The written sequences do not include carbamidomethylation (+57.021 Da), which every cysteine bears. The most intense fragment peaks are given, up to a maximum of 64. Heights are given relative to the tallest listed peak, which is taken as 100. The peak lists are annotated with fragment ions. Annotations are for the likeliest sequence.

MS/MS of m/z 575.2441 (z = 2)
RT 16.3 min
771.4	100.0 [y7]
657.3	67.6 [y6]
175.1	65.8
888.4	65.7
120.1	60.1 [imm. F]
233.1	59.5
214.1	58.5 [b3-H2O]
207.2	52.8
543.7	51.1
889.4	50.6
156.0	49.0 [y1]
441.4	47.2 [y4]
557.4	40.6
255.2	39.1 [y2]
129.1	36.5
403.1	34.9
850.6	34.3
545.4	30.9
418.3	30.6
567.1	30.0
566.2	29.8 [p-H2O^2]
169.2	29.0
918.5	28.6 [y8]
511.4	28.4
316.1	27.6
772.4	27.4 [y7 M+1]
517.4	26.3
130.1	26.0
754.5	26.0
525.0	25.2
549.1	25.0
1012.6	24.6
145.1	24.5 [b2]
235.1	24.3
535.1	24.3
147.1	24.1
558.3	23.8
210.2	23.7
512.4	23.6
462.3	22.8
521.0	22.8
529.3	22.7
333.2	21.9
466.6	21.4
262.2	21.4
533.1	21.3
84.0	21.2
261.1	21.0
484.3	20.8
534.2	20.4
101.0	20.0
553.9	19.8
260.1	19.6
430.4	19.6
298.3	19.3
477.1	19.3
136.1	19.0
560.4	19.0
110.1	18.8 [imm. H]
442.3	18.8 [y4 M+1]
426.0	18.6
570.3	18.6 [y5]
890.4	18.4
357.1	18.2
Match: GSSFNSEGEVH
Chance of being right: 99%
Mods: none; Molecular formula: C47H68N14O20; Calculated monoisotopic mass: 1148.4734 Da; Backbone bonds with an ion: 8 of 10; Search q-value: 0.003; Protein: Alveolin domain containing intermediate filament IMC6 (IMC6, S8F8Q1); Protein positions: 434-444; Order taken from the database: G1-S2, G8-E9

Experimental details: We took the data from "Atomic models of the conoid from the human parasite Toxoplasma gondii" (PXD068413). Organism(s): Toxoplasma gondii. Digested with trypsin. The instrument in this experiment was Orbitrap Eclipse. MS2 resolution: low (0.5 m/z tolerance).